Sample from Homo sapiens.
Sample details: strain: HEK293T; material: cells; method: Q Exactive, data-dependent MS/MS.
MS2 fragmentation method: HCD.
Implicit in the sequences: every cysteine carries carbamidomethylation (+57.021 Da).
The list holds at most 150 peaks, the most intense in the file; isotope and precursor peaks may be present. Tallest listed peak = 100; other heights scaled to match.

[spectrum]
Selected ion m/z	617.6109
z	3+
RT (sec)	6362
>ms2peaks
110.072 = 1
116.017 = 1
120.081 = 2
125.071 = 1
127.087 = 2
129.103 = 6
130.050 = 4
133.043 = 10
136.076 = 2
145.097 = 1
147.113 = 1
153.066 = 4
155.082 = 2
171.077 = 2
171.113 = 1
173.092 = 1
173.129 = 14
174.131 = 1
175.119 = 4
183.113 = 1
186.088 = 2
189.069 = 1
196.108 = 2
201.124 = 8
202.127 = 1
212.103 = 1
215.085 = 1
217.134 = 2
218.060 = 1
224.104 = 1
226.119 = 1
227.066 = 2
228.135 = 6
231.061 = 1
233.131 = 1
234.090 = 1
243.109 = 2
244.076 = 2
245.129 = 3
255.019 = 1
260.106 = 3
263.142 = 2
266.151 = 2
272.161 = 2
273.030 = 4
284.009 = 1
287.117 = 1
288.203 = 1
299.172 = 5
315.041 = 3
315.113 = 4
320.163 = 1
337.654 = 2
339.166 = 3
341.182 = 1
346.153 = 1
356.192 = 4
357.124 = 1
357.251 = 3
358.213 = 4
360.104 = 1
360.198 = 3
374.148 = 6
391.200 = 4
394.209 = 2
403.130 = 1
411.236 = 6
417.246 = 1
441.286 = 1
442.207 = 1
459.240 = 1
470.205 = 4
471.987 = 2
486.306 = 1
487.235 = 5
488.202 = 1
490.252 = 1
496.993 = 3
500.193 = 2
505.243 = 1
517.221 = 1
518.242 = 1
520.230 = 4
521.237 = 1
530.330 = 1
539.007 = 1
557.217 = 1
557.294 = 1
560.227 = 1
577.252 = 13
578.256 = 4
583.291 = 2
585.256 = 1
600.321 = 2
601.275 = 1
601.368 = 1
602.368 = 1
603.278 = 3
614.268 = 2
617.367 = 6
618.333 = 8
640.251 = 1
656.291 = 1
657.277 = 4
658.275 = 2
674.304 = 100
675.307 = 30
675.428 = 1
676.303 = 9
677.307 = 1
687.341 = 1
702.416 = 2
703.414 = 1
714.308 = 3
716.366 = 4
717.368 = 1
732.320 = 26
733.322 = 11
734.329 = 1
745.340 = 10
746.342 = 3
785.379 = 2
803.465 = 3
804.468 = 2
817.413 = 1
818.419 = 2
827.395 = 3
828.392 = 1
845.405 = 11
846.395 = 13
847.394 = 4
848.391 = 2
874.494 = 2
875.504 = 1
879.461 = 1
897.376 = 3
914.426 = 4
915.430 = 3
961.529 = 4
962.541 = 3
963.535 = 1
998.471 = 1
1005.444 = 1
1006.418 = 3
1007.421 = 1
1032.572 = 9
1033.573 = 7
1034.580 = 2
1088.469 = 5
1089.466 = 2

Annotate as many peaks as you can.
{"674.304": "y6", "675.307": "y6 isotope", "732.320": "b6", "577.252": "y5", "846.395": "y8", "733.322": "b6 isotope", "845.405": "b7", "133.043": "Imm-C(cam)", "745.340": "y7", "1088.469": "b9-H2O", "175.119": "y1", "657.277": "y6-NH3", "847.394": "y8 isotope", "520.230": "y4", "578.256": "y5 isotope", "130.050": "b1", "358.213": "internal PFL", "315.113": "internal PGC", "746.342": "y7 isotope", "714.308": "b6-H2O", "245.129": "internal PF", "1006.418": "y9", "827.395": "b7-H2O", "360.198": "y3", "227.066": "b2-H2O", "120.081": "Imm-F", "1089.466": "b9-H2O isotope", "155.082": "internal PG", "337.654": "y6^2+", "186.088": "internal GQ", "217.134": "internal PF-CO", "500.193": "internal PGCGQ", "658.275": "y6-NH3 isotope", "127.087": "internal PG-CO", "848.391": "y8 2nd isotope", "817.413": "a7", "488.202": "b4", "734.329": "b6 2nd isotope", "1005.444": "b8", "585.256": "b5", "486.306": "internal KPFL", "1007.421": "y9 isotope", "828.392": "b7-H2O isotope", "560.227": "y5-NH3", "518.242": "internal PFLC", "360.104": "b3", "341.182": "internal DKP", "231.061": "internal DD", "521.237": "y4 isotope", "145.097": "internal TA-CO", "218.060": "internal GC", "226.119": "internal APG", "173.092": "internal TA"}

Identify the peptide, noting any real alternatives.
[Acetyl]-SDDKPFLCTAPGCGQR, probability 99%

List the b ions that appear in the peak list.
b1, b3, b4, b5, b6, b7 and b8.

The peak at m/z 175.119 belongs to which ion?
What appears at m/z 175.119 is y1, namely the last residue (R), charge 1+.

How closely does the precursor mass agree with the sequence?
From the calculated m/z, 617.6102, an error of +1.2 ppm follows.